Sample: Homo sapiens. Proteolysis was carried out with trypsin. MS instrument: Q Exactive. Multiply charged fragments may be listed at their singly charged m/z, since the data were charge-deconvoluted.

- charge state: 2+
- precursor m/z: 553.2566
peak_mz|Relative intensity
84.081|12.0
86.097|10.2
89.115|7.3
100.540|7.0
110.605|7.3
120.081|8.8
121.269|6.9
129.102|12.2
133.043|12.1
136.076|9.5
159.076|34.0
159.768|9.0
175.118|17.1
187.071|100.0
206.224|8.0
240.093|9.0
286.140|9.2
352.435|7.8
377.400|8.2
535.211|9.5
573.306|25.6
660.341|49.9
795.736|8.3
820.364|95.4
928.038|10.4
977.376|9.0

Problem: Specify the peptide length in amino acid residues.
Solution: 11 residues.

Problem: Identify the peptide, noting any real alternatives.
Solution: DAVC(cam)SGQAAAR
Probability: 0.99

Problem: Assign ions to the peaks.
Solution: 187.07 -> b_2; 820.36 -> y_8; 660.34 -> y_7; 159.08 -> a_2; 573.31 -> y_6; 175.12 -> y_1; 133.04 -> imm(C(cam)); 286.14 -> b_3